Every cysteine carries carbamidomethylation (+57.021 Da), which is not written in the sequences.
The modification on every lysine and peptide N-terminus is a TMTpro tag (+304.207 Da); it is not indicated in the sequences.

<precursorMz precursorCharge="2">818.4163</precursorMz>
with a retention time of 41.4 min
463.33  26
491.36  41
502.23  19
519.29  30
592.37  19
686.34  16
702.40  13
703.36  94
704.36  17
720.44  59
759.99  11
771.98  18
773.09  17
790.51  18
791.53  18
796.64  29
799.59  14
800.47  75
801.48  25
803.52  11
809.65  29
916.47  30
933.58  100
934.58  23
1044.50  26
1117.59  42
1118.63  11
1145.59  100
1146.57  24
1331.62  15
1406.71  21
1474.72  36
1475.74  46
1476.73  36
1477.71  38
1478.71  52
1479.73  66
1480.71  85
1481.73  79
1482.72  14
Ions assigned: a1 (463.33), b1 (491.36), y4-NH3 (502.23), y4 (519.29), b2 (592.37), y6-NH3 (686.34), b3-H2O (702.40), y6 (703.36), y6 isotope (704.36), b3 (720.44), parent-H2O++ (809.65), y8 (916.47), b5 (933.58), b5 isotope (934.58), y9 (1044.50), b7 (1117.59), b7 isotope (1118.63), y10 (1145.59), y10 isotope (1146.57)
Rank 1: WTQVNPSPSCR
Probability: 0.99
Alternative assignments: nothing close
Modifications: only the fixed ones | Chemical formula: C64[13C]7H111N19[15N]2O21S | Theoretical neutral mass: 1634.8160 Da | Mass error: +1.3 ppm | Explained intensity: 50% | Bond coverage: 5 of 10 | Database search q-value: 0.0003 | Protein's organism: Homo sapiens | Order not shown by the fragments: V4-N5, P6-S7, P8-R11

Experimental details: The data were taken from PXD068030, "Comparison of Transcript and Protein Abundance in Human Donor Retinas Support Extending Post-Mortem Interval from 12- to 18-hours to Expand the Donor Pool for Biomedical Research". Taxonomy: Homo sapiens. Recorded for this sample: material: retina (macular punch inferior to fovea); mixed in multiplex: post-mortem interval 12 h and 18 h, 7 donors; fraction: high pH fraction 27% acetonitrile. Proteins were subjected to digestion with trypsin. Fragment spectra were generated by CID and measured on Orbitrap Eclipse. Fragment m/z values are accurate only to about 0.5.